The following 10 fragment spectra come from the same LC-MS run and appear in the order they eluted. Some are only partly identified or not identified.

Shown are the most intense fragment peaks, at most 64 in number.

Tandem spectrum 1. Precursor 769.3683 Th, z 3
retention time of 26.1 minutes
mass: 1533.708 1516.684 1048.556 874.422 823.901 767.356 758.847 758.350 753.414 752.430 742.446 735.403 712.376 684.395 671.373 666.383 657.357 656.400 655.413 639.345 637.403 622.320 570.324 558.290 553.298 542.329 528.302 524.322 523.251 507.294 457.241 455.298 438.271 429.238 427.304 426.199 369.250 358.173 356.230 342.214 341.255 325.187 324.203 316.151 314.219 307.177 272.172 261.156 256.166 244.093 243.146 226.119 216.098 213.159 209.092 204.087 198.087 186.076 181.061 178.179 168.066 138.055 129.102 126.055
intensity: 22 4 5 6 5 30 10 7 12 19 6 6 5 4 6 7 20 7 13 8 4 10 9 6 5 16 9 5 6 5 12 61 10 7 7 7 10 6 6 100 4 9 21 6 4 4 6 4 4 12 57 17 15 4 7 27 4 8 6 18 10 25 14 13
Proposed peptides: {"SQNQ[Deamidated]VTIPSQDQEHGHKENK picked at isotope +1": 0.65, "other": 0.35}
Peak assignments: y1-H2O 129.102, b2-H2O 198.087, b2 216.098, y2-H2O 243.146, y2 261.156, y6 712.376, y13-H2O++ 758.350, y13-NH3++ 758.847, y13++ 767.356, y14++ 823.901, y15++ 874.422, y13-NH3 1516.684, y13 1533.708

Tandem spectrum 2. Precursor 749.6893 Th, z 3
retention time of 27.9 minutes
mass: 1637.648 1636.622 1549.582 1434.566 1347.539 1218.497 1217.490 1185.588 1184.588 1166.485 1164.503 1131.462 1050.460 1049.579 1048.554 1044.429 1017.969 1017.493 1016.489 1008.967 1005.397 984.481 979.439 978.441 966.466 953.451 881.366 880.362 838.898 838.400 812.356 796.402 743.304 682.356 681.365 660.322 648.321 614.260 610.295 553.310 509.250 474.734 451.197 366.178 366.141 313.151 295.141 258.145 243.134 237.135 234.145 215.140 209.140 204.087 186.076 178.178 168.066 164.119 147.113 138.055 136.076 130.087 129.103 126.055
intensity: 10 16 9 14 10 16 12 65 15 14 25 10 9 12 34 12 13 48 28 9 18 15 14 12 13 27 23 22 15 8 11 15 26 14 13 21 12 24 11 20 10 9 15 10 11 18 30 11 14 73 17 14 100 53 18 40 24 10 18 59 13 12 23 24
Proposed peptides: {"RPEAVQ[Deamidated]NTSVDASEDQKDEK": 0.45, "RPEAVQN[Deamidated]TSVDASEDQKDEK": 0.40}
Peak assignments, assuming the first: y1-H2O 129.103, y1-NH3 130.087, y1 147.113, b2-NH3 237.135, y2-H2O 258.145, b3-NH3 366.178, b5 553.310, b6 682.356, b7 796.402, b9-H2O 966.466, y8 978.441, b9 984.481, y10 1164.503

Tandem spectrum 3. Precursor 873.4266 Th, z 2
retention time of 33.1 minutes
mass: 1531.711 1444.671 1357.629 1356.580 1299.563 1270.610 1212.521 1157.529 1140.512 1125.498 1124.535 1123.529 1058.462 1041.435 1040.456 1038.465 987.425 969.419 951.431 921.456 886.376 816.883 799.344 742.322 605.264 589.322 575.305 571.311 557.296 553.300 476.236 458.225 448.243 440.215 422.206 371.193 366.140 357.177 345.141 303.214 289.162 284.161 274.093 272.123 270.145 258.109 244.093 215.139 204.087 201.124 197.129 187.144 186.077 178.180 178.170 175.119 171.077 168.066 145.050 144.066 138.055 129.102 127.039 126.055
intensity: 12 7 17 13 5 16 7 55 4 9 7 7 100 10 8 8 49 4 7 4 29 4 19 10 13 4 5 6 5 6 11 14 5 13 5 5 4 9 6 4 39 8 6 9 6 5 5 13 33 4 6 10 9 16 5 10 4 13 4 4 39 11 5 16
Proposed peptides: {"ITSSSLVATSGHSNDNR": 0.99}
Precursor error: +2.7 ppm | Explained intensity: 59% | Bond coverage: 13 of 16 | Cleavage: one end was not made by the enzyme
Peak assignments: y1 175.119, a2 187.144, b2-H2O 197.129, internal SL 201.124, b2 215.139, b3-H2O 284.161, y2 289.162, b4-H2O 371.193, a5 448.243, b5-H2O 458.225, b5 476.236, b6-H2O 571.311, b6 589.322, y5 605.264, y6 742.322, y7 799.344, y16++ 816.883, y8 886.376, y9-H2O 969.419, y9 987.425, y10-H2O 1040.456, y10-NH3 1041.435, y10 1058.462, y11-NH3 1140.512, y11 1157.529, y12 1270.610, y14 1444.671, y15 1531.711

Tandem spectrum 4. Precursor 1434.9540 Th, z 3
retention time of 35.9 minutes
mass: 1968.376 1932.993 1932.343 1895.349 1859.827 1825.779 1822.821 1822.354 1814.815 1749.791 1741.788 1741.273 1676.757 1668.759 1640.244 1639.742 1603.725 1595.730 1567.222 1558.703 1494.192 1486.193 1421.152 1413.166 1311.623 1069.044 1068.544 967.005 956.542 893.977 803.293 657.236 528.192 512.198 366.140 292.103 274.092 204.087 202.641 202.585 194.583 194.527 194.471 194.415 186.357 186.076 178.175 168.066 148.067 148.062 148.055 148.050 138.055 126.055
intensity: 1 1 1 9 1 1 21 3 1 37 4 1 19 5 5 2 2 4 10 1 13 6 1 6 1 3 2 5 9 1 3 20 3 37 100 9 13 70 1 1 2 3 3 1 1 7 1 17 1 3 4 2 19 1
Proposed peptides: {"AMQEC[Carbamidomethyl]M[Oxidation]QKYPDLYPQDEEEEEEAKPVEPVEETADTK picked at isotope +1": 0.15, "AM[Oxidation]QEC[Carbamidomethyl]MQKYPDLYPQDEEEEEEAKPVEPVEETADTK picked at isotope +1": 0.10, "AMQEC[Carbamidomethyl]M[Oxidation]Q[Deamidated]KYPDLYPQDEEEEEEAKPVEPVEETADTK": 0.10, "AMQ[Deamidated]EC[Carbamidomethyl]M[Oxidation]QKYPDLYPQDEEEEEEAKPVEPVEETADTK": 0.10, "other": 0.55}
Peak assignments, assuming the first: b8++ 512.198, y27++ 1558.703, y28++ 1640.244

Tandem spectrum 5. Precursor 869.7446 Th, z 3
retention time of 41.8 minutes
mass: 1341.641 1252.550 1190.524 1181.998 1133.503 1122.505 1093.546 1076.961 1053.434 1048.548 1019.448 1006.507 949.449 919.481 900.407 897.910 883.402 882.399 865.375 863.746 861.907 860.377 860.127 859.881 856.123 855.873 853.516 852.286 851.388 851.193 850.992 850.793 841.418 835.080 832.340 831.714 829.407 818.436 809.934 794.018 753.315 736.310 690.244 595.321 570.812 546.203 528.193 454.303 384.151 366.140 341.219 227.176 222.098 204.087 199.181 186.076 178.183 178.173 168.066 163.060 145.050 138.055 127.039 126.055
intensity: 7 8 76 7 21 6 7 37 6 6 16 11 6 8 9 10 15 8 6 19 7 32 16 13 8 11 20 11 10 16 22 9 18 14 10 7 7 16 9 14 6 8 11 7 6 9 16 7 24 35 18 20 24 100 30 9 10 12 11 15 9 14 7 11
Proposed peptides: {"IINLDNESQTTSSSN[Deamidated]NEKPEQEK picked at isotope +1": 0.60, "other": 0.40}
Peak assignments: a2 199.181, b2 227.176, b3 341.219, b4 454.303, y21+++ 794.018, y22+++ 831.714, y16++ 897.910, y18++ 1019.448, y19++ 1076.961, y20++ 1133.503, y21++ 1190.524

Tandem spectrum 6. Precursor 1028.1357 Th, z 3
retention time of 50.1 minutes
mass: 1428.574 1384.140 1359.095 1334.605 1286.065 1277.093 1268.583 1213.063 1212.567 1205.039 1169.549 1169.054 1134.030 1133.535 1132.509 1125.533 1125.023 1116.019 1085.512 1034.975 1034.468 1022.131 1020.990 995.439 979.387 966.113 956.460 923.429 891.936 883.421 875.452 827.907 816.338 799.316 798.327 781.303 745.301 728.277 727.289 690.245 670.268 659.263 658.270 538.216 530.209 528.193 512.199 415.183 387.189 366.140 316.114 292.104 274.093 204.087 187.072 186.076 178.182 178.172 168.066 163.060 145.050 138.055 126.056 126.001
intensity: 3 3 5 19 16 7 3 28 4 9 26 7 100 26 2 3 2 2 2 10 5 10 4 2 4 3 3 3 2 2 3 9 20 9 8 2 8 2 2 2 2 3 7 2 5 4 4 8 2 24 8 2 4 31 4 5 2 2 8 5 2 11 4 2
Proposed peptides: {"GEEVDQSAPEQ[Deamidated]EQPATVSHEEEQASTIR": 0.85, "other": 0.15}
Precursor error: +6.7 ppm | Explained intensity: 58% | Bond coverage: 10 of 27 | Organism: Mus musculus
Peak assignments: b2 187.072, b3 316.114, a4 387.189, b4 415.183, b5-H2O 512.199, b5 530.209, b6 658.270, b7-H2O 727.289, b7-NH3 728.277, b7 745.301, b8-H2O 798.327, b8-NH3 799.316, b8 816.338, y15++ 827.907, y16-NH3++ 883.421, y16++ 891.936, y17++ 956.460, y26+++ 966.113, parent-H2O+++ 1022.131, y20-H2O++ 1125.023, y20-H2O++ iso1 1125.533, y20++ 1134.030, y21++ 1169.549, y22++ 1213.063, y11-H2O 1268.583, y23++ 1277.093, y24++ 1334.605, y25++ 1384.140, b13 1428.574

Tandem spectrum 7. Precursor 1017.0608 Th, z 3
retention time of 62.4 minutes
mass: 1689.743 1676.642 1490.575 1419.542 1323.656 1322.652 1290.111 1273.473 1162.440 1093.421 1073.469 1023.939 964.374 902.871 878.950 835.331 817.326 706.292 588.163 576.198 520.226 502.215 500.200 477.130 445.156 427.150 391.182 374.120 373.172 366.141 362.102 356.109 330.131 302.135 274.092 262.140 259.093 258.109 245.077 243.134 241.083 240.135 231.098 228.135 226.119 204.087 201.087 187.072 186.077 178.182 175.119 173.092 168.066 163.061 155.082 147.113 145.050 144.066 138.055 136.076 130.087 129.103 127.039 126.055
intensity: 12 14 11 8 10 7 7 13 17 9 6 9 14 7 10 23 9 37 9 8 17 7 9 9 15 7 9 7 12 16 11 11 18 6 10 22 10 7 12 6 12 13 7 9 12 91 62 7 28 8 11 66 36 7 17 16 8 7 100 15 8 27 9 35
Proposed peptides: {"KESEDDDSEEESEEDSSEKQ[Deamidated]SQDGSDK": 0.15, "KESEDDDSEEESEEDSSEKQSQ[Deamidated]DGSDK": 0.10, "KESEDDDSEEESEEDSSEKQSQDGSDK picked at isotope +1": 0.10, "other": 0.65}
Peak assignments, assuming the first: y1-H2O 129.103, y1-NH3 130.087, y1 147.113, b3++ 173.092, b2-H2O 240.135, y2 262.140, b8-NH3++ 445.156, y13++ 706.292, y15++ 835.331

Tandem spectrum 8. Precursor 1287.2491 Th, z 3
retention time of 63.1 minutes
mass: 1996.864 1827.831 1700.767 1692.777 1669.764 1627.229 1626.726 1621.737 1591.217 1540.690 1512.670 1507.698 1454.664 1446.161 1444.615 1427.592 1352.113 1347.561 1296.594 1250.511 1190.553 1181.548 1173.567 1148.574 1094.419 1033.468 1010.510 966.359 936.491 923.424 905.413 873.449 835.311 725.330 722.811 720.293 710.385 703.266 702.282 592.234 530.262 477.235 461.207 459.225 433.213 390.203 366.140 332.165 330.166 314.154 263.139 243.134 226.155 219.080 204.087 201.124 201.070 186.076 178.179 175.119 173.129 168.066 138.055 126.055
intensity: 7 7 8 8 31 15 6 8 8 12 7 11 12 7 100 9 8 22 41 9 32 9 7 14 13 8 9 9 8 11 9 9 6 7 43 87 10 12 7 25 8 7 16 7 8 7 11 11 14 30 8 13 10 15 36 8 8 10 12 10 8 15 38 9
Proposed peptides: {"MSLEFATGDSTQPN[Deamidated]GGLSHTGTPKPPGVQMDQPC[Carbamidomethyl]C[Carbamidomethyl]R": 0.98}
Precursor error: +4.8 ppm | Explained intensity: 70% | Bond coverage: 20 of 35 | Organism: Mus musculus
Peak assignments: internal SL-CO 173.129, y1 175.119, b2-H2O 201.070, internal SL 201.124, b2 219.080, internal PK 226.155, internal LE 243.134, b3-H2O 314.154, internal SLE 330.166, b3 332.165, internal LEF 390.203, a4 433.213, b4 461.207, internal SLEF 477.235, y4 592.234, y5-NH3 703.266, y5 720.293, y12++ 722.811, y16-H2O++ 905.413, y7 966.359, y18++ 1033.468, y8 1094.419, y22-H2O++ 1181.548, y22++ 1190.553, y10 1250.511, y24++ 1296.594, y11 1347.561, y25-NH3++ 1352.113, y12-NH3 1427.592, y12 1444.615, y27-NH3++ 1446.161, y27++ 1454.664, y29++ 1540.690, y30++ 1591.217, y31++ 1626.726, y31++ iso1 1627.229, y14 1669.764, y16 1827.831

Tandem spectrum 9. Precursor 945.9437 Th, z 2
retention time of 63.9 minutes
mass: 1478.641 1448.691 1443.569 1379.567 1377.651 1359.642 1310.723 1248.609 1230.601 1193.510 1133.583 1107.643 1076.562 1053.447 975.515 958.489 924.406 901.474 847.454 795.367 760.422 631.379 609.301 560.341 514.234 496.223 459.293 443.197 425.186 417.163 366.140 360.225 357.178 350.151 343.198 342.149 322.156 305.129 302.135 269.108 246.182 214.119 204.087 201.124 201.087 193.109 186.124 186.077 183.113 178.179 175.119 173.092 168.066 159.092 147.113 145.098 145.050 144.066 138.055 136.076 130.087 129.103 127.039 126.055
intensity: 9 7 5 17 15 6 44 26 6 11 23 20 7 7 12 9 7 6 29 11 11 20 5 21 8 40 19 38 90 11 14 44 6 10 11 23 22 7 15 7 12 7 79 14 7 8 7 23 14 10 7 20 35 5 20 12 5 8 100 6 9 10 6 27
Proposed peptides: {"C[Pyro-carbamidomethyl]VVTAEDGTQSEATVNVK": 0.70, "other": 0.30}
Peak assignments: y1-H2O 129.103, y1-NH3 130.087, internal TA-CO 145.098, y1 147.113, internal TA 173.092, internal VT-H2O 183.113, internal VN-CO 186.124, internal AE 201.087, internal VT 201.124, internal VN 214.119, y2 246.182, internal TAE 302.135, b3 342.149, y3-NH3 343.198, y3 360.225, internal TAED 417.163, b4-H2O 425.186, b4 443.197, y4 459.293, b5-H2O 496.223, b5 514.234, y5 560.341, y6 631.379, y7 760.422, y8 847.454, y9-NH3 958.489, y9 975.515, y10 1076.562, y11 1133.583, y12-H2O 1230.601, y12 1248.609, y13-H2O 1359.642, y13 1377.651, y14 1448.691

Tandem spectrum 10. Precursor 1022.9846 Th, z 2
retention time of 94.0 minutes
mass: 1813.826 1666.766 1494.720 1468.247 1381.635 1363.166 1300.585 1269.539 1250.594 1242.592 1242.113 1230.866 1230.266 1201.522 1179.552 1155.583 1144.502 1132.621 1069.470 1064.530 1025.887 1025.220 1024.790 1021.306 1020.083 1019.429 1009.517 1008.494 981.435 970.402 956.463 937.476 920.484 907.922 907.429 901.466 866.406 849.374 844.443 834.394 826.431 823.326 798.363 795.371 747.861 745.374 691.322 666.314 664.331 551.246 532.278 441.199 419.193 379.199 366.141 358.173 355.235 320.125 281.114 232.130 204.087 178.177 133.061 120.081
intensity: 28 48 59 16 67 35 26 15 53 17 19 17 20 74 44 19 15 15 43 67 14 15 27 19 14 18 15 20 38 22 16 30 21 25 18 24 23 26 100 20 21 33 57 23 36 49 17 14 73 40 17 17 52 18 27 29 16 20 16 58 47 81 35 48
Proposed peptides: {"ILQSSSEVGYDAMLGDFVN": 0.99}
Precursor error: +4.3 ppm | Explained intensity: 55% | Bond coverage: 12 of 18 | Organism: Mus musculus | Cleavage: one end was not made by the enzyme
Peak assignments: immonium F 120.081, y1 133.061, y2 232.130, internal GDF 320.125, b3 355.235, y3 379.199, internal GDFV 419.193, y5 551.246, y6 664.331, b7 745.374, y7 795.371, b8-H2O 826.431, b8 844.443, y8 866.406, b9 901.466, y9 981.435, b10 1064.530, y10 1144.502, b11 1179.552, y11 1201.522, b12 1250.594, y12 1300.585, b13 1381.635, b14 1494.720, b16 1666.766, b17 1813.826

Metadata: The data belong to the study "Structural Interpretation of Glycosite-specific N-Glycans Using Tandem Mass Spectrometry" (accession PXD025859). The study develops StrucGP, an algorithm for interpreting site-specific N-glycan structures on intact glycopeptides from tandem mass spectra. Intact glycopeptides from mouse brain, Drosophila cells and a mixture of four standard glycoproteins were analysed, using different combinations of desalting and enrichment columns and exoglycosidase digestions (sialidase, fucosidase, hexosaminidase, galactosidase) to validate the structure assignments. Experimental condition: organism: Mus musculus; material: brain; treatment: hexosaminidase. The peptides result from digestion with trypsin. MS instrument: Orbitrap Fusion Lumos | fragmentation: HCD.